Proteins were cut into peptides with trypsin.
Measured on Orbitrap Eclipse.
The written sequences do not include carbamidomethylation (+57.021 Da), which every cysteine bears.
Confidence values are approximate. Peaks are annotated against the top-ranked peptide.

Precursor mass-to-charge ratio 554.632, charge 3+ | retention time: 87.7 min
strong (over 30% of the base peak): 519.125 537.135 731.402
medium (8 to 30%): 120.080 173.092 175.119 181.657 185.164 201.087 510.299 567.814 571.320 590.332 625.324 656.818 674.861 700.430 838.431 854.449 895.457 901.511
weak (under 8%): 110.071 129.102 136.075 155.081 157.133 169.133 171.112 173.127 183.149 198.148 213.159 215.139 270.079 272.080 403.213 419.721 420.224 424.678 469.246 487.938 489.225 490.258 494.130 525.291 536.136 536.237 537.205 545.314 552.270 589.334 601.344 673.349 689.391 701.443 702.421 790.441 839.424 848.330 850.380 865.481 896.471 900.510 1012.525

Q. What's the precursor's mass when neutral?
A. 1660.874 Da, calculated as (m/z − 1.00728) × 3.

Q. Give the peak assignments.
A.
m/z 175.119: y1+ +R
m/z 403.213: y3+ +PM
m/z 510.299: y8++
m/z 567.814: y9++ +D
m/z 625.324: y10++ +D
m/z 674.861: y11++ +V
m/z 731.402: y12++ +L
m/z 487.938: y12+++
m/z 201.087: b2+ +AE
m/z 895.457: b8-NH3+
m/z 173.092: a2+
m/z 110.071: imm. H

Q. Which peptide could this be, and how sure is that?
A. AELVDDRIPLHPMR - confident, 99%